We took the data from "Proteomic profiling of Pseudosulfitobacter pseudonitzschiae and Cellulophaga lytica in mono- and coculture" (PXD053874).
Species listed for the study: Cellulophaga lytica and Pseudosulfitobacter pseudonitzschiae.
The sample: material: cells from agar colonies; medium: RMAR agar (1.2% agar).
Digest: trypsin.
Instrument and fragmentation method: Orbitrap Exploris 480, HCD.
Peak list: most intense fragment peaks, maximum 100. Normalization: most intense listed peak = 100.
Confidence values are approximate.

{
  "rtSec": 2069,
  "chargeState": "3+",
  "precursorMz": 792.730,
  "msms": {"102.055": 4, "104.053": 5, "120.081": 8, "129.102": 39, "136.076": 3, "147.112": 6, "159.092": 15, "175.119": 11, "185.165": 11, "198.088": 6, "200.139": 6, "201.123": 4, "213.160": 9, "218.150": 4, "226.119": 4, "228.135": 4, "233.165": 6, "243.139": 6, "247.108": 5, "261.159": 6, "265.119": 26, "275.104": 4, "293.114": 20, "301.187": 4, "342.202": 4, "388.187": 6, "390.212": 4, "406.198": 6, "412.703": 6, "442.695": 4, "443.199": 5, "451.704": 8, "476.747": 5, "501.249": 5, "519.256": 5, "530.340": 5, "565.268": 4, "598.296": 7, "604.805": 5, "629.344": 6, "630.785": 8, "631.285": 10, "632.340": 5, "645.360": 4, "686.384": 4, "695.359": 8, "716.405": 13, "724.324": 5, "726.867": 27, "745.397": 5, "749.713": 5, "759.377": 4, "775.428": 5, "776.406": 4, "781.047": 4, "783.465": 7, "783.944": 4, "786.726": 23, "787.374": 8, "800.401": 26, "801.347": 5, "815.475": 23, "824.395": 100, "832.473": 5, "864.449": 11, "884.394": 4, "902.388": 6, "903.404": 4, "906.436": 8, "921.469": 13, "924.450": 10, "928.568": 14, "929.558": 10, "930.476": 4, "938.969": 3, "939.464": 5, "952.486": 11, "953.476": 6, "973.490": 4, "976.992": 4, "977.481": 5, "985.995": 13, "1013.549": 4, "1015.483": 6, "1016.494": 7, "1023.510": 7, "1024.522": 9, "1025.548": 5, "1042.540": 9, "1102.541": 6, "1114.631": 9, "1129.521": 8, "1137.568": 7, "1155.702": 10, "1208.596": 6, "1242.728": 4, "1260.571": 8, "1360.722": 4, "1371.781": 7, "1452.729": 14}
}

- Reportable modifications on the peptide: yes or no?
  None.

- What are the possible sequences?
  EYLENKFPFANAKPEFFER, 0.99

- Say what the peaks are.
  * 175.119 = y(1)
* 226.119 = y(3)^2+
* 598.296 = y(4)
* 824.395 = y(6)
* 412.703 = y(6)^2+
* 952.486 = y(7)
* 476.747 = y(7)^2+
* 1137.568 = y(9)
* 1208.596 = y(10)
* 604.805 = y(10)^2+
* 1452.729 = y(12)
* 726.867 = y(12)^2+
* 800.401 = y(13)^2+
* 864.449 = y(14)^2+
* 921.469 = y(15)^2+
* 985.995 = y(16)^2+
* 1042.540 = y(17)^2+
* 695.359 = y(17)^3+
* 749.713 = y(18)^3+
* 293.114 = b(2)
* 406.198 = b(3)
* 924.450 = b(7)
* 976.992 = y(16)-18^2+
* 977.481 = y(16)-17^2+
* 275.104 = b(2)-18
* 388.187 = b(3)-18
* 906.436 = b(7)-18
* 102.055 = a(1)
* 265.119 = a(2)
* 786.726 = precursor-18^3+
* 200.139 = int AK
* 390.212 = int NKF
* 501.249 = int PFANA
* 519.256 = int ENKF
* 629.344 = int PFANAK
* 120.081 = immonium F
* 136.076 = immonium Y